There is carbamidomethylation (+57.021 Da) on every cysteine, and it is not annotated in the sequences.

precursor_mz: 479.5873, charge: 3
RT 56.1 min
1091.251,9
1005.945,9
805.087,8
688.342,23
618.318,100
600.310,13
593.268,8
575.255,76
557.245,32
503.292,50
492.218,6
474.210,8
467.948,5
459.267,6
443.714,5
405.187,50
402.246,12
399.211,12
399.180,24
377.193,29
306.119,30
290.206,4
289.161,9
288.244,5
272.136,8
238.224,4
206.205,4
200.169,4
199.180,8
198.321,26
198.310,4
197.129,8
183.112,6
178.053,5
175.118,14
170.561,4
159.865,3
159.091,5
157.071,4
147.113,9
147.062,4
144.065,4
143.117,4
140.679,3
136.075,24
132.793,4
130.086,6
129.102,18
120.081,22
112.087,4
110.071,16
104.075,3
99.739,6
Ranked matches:
1. [-17.0265]-QGHVSTLIDTLNR	confident, 99%
Formula: C61H101N19O21 | Theoretical neutral mass: 1435.7419 Da | Cleavages seen: 9 of 12 | Order not shown by the fragments: Q1-H3
Labelled peaks:
* 110.07 = H immonium
* 112.09 = R-NH3 immonium
* 175.12 = y1
* 272.14 = y2-NH3
* 289.16 = y2
* 306.12 = b3
* 377.19 = a4
* 402.25 = y3
* 405.19 = b4
* 474.21 = b5-H2O
* 492.22 = b5
* 503.29 = y4
* 575.26 = b6-H2O
* 593.27 = b6
* 600.31 = y5-H2O
* 618.32 = y5
* 688.34 = b7-H2O

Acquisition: Species: Schistosoma mansoni. Dissected worm fragments were sonicated, denatured with RapiGest, reduced, alkylated and trypsin-digested; 700 ng of peptides per run were separated over a 90 min gradient on a Q Exactive HF in positive mode with Top16 DDA. Experimental condition: material: esophageal fragment of adult worm; time: adult, 45 days after mouse infection. The digestion used trypsin. The instrument used was Q Exactive HF.